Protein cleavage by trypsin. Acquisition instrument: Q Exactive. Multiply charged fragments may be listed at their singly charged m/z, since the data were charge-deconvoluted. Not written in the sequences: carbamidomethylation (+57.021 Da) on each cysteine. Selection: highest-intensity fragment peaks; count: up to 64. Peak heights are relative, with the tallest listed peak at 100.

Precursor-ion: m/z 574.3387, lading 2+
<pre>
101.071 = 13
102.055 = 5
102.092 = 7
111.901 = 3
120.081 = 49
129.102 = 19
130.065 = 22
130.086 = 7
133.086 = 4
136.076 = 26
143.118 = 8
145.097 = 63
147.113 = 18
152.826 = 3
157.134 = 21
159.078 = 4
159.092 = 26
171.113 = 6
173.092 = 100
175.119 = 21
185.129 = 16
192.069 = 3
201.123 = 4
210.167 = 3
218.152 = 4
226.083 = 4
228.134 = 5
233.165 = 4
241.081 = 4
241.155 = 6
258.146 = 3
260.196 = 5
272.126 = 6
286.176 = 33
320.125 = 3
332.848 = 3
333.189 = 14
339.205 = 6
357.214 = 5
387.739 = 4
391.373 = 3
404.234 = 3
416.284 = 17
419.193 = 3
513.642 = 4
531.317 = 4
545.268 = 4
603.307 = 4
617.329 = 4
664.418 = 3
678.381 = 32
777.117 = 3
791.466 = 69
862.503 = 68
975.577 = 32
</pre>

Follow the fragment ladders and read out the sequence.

Converting the precursor at m/z 574.3387 (2+) to neutral mass gives 1146.663 Da.

y ladder, starting at 19.018 for water plus a proton, read from the C-terminus:
y1 147.113: +128.095 = K
y2 260.196: +113.083 = L/I
y ion 416.284: +156.088 = maybe R, or G + V; order not shown
y ion 531.317: +115.033 = D
y ion 678.381: +147.064 = F
y ion 791.466: +113.085 = L/I
y ion 862.503: +71.037 = A
Remaining mass between the last y ion and MH+: 285.17 = maybe V + W; order not shown

b series, N-terminal end first, starting from the mass of a proton (1.007):
b2 173.092: +172.085 = maybe A + T; order not shown
b3 286.176: +113.084 = L/I
b4 357.214: +71.038 = A

Partial sequence: {172.085}LALFD{156.088}LK. L = Leu or Ile.

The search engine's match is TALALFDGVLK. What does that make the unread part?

172.085: TA, 172.085 by calculation
156.088: GV, 156.090 by calculation
Its calculated mass is 1146.665 Da, and the precursor gives 1146.663.

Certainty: confident
What each peak is: y1 147.11, y2 260.20, y4 416.28, y5 531.32, y6 678.38, y7 791.47, y8 862.50, b2 173.09, b3 286.18, b4 357.21, y1-H2O 129.10, y1-NH3 130.09, b4-H2O 339.21, a2 145.10, internal-AL-CO 157.13, internal-AL 185.13, internal-DGV 272.13, internal-FDG 320.13, internal-FDGV 419.19, immonium F 120.08